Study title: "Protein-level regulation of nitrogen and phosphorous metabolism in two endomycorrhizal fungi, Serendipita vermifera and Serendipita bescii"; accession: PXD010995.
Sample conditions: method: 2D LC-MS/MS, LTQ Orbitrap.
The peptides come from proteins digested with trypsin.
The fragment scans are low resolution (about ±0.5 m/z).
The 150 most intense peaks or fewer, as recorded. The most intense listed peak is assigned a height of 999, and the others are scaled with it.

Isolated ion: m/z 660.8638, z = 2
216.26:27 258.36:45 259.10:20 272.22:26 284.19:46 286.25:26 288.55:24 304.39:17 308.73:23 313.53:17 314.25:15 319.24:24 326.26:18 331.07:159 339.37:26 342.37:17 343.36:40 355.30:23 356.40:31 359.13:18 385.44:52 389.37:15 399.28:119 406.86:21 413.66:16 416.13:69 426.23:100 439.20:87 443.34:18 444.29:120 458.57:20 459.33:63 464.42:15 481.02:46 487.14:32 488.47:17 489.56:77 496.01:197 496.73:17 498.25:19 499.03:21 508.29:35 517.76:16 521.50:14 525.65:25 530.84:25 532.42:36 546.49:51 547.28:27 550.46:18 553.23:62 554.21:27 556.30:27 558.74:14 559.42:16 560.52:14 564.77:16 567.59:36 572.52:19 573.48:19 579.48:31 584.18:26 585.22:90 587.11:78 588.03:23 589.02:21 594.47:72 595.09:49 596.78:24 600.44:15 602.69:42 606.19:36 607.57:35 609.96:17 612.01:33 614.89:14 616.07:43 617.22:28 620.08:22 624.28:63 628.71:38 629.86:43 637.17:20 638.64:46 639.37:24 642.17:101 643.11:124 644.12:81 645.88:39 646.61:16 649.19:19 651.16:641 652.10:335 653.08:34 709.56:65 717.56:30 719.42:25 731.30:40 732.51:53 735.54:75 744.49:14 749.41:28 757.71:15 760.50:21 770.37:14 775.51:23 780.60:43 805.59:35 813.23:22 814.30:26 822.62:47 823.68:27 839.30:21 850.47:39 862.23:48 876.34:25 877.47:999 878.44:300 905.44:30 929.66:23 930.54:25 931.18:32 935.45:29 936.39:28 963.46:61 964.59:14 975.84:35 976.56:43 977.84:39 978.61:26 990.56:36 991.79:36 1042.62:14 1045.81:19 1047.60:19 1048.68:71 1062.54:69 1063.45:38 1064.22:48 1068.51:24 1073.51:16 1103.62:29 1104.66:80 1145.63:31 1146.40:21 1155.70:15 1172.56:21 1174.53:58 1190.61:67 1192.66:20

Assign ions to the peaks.
y4 (459.33) | y6 (709.56) | y7 (780.60) | y8 (877.47) | y8^2+ (439.20) | y9 (990.56) | y9^2+ (496.01) | b3 (216.26) | b4 (331.07) | b5 (444.29) | b8 (749.41) | b11 (1103.62) | b5-18 (426.23) | y8 isotope (878.44)

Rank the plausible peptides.
SGADIPAHIIQAK (prob. 90%)